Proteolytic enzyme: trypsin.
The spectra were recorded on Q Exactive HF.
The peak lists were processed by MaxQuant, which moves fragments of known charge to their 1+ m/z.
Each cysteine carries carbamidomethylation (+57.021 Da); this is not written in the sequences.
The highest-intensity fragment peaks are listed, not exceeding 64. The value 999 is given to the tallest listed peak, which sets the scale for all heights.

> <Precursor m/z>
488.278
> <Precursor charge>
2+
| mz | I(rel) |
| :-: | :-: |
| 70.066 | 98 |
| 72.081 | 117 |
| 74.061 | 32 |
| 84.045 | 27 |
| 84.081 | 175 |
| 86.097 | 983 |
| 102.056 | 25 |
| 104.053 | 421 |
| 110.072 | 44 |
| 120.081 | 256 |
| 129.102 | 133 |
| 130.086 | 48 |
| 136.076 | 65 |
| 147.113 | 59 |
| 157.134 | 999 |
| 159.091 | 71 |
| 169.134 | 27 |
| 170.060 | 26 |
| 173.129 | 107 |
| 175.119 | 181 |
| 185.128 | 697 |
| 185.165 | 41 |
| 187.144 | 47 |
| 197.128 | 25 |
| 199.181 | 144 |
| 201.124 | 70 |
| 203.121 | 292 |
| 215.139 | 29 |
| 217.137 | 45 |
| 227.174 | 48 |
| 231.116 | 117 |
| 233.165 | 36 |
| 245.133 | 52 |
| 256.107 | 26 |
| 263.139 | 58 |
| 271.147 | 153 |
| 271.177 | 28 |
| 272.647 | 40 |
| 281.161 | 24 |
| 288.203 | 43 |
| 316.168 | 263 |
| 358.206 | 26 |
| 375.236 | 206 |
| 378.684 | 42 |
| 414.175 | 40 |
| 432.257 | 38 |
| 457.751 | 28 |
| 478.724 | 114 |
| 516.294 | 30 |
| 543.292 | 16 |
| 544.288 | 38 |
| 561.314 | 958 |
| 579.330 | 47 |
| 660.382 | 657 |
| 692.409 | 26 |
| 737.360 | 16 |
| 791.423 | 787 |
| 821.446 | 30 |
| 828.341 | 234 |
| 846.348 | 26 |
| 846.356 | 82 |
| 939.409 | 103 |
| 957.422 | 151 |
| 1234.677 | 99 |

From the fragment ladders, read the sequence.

The precursor sits at m/z 488.278 with charge 2+, so the neutral mass is 974.541 Da.

In the y series, reading runs from the C-terminus and begins at water plus a proton (19.018):
y1 175.119: +156.101 = R
y2 288.203: +113.084 = L/I
y3 375.236: +87.033 = S
y4 561.314: +186.078 = W
y5 660.382: +99.068 = V
y6 791.423: +131.041 = M
Gap between the last y ion and the whole peptide (MH+): 184.13 = a gap consistent with A + L/I

The b ions, taken from the N-terminus, build up from a proton (1.007):
b2 185.128: +184.121 = a gap consistent with A + L/I
b3 316.168: +131.040 = M

Result: {184.121}MVWSLR, incomplete where a mass is shown. Leu and Ile weigh the same, so both are written L.

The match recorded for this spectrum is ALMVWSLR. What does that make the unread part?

The gap of 184.121 is AL, calculated 184.121.
Whole peptide: calculated 974.537 Da, measured 974.541.

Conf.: confident, 99%
Ions assigned:
72.08  immonium V
86.10  immonium L/I
104.05  immonium M
157.13  a2
159.09  immonium W
173.13  internal-SL-CO
175.12  y1
185.13  b2
201.12  internal-SL
203.12  internal-MV-CO
217.14  internal-LM-CO
231.12  internal-MV
245.13  internal-LM
271.18  y2-NH3
272.65  y4-NH3++
281.16  y4++
288.20  y2
316.17  b3
358.21  y3-NH3
375.24  y3
544.29  y4-NH3
561.31  y4
660.38  y5
791.42  y6